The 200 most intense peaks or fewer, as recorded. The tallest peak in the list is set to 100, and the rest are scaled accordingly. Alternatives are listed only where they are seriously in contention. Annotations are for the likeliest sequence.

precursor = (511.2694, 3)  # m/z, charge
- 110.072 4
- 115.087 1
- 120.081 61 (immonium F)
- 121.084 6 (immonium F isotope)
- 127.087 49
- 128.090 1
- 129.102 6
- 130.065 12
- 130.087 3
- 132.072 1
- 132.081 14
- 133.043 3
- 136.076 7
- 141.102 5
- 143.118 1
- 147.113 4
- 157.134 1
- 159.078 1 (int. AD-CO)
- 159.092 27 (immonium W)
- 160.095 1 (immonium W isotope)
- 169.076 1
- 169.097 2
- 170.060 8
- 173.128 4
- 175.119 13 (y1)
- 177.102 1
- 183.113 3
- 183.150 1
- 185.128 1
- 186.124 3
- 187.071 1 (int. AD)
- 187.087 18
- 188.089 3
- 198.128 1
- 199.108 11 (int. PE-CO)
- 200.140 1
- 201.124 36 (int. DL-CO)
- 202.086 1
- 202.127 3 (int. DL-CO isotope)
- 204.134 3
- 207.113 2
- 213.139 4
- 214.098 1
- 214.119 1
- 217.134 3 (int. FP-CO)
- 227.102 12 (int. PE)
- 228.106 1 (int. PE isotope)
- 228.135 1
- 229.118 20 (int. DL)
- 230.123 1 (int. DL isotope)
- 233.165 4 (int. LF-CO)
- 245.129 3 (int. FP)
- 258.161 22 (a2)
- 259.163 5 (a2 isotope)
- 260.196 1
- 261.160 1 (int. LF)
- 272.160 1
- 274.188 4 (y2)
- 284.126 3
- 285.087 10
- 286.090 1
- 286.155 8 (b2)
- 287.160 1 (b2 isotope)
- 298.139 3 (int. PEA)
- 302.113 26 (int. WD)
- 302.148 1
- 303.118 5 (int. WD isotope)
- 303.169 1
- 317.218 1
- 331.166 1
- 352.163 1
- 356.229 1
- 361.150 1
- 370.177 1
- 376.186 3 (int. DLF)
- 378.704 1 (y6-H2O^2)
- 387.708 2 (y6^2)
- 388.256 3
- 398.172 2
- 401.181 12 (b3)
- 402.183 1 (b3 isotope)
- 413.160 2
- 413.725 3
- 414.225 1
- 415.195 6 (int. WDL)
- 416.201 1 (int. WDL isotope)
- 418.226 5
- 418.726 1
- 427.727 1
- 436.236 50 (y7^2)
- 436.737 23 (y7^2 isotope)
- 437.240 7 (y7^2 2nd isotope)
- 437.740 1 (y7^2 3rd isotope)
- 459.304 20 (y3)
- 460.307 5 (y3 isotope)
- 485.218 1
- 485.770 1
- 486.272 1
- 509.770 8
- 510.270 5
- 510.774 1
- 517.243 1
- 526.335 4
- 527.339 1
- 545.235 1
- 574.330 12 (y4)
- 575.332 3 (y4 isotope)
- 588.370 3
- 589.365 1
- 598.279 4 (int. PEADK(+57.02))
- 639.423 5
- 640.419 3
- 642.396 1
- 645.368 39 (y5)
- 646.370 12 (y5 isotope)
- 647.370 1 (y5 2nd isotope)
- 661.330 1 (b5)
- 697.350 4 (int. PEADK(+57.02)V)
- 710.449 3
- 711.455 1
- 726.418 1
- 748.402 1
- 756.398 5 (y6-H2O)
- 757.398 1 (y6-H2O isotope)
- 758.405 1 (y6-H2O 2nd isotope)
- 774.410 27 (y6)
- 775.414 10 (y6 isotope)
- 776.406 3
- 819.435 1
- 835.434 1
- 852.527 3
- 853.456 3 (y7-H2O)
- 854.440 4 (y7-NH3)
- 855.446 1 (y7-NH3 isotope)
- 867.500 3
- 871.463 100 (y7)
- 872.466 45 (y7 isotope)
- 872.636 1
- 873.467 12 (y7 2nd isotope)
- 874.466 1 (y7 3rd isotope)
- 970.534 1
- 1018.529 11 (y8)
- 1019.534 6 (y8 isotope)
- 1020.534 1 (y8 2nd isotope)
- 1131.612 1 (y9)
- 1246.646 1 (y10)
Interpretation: VWDLFPEADK(+57.02)VR
Conf.: 90%
Next best: none in contention
Formula: C71H106N18O20
Theoretical neutral mass: 1530.7831 Da
Bonds covered: 10 of 11
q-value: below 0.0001

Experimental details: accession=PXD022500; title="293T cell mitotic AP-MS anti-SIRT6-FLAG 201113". Sample origin: Homo sapiens. The sample: strain: HEK293T; material: cells; treatment: paclitaxel (mitotic arrest); time: mitosis; medium: DMEM with 10% fetal bovine serum; extract: anti-FLAG immunoprecipitation, in-gel digest. Proteins were cut into peptides with trypsin. Setup: Q Exactive HF, HCD.